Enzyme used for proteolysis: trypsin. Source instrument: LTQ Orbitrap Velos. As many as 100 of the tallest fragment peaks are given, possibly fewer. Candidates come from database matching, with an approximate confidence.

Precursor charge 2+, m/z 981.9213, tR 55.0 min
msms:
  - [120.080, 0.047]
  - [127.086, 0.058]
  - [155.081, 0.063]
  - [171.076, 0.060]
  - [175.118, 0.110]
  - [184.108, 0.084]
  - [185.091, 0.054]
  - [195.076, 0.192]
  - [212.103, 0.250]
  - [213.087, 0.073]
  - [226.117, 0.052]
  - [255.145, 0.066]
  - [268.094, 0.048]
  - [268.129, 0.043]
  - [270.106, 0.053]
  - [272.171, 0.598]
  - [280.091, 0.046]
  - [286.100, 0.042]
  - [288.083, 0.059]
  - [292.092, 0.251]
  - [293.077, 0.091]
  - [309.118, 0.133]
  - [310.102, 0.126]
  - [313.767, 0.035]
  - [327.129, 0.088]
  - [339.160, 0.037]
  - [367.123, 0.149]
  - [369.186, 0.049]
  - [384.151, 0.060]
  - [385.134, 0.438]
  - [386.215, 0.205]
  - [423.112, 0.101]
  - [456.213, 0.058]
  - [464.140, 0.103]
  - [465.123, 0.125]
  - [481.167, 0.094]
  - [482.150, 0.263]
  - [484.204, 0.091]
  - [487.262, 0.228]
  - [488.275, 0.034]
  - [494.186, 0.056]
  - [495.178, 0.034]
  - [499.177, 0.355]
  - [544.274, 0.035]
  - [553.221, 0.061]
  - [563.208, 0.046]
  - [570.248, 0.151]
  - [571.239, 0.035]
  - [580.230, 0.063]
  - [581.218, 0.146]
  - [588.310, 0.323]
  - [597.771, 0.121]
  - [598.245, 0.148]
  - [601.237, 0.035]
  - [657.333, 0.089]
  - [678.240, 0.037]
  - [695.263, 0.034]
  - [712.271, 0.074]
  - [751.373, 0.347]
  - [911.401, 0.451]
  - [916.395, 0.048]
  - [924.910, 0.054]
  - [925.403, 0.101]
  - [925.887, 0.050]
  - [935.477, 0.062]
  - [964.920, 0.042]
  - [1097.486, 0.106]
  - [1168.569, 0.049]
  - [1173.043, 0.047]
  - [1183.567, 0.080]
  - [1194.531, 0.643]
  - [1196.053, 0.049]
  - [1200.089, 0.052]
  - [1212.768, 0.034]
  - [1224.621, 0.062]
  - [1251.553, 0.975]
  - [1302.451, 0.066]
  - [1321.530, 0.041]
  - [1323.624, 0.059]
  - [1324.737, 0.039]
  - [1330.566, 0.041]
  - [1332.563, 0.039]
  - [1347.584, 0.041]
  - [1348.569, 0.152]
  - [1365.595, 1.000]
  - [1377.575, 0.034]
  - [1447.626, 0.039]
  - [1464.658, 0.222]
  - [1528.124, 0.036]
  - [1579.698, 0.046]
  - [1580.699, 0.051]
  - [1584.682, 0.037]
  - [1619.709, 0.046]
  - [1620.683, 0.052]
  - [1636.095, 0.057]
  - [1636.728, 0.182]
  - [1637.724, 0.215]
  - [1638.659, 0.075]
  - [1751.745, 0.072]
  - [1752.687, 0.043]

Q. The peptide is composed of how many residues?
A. It contains 17 residues.

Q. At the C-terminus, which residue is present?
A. Arginine, symbol R.

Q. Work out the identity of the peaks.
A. y1 = 175.118 | y2 = 272.171 | y3 = 386.215 | y4 = 487.262 | y5 = 588.310 | y6 = 751.373 | y7 = 911.401 | y8 = 1097.486 | y9 = 1194.531 | y9^2 = 597.771 | y10 = 1251.553 | y11 = 1365.595 | y12 = 1464.658 | y13 = 1579.698 | y14 = 1636.728 | y15 = 1751.745 | y16^2 = 924.910 | b2 = 212.103 | b3 = 327.129 | b4 = 384.151 | b5 = 499.177 | b6 = 598.245 | y2-NH3 = 255.145 | y3-NH3 = 369.186 | y11-H2O = 1347.584 | y11-NH3 = 1348.569 | y12-NH3 = 1447.626 | y16-NH3^2 = 916.395 | b2-NH3 = 195.076 | b3-H2O = 309.118 | b3-NH3 = 310.102 | b4-NH3 = 367.123 | b5-H2O = 481.167 | b5-NH3 = 482.150 | b6-H2O = 580.230 | b6-NH3 = 581.218 | b7-NH3 = 695.263 | a2 = 184.108 | a6 = 570.248 | internal-GP-CO = 127.086 | internal-GP = 155.081 | internal-PD-CO = 185.091 | internal-PD = 213.087 | internal-PDG = 270.106 | internal-DGD = 288.083 | internal-PDGD = 385.134 | internal-PDGDV = 484.204 | y13 isotope = 1580.699 | y14 isotope = 1637.724

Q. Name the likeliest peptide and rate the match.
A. NPDGDVNGPWC(+57.02)YTTNPR, secure, 99%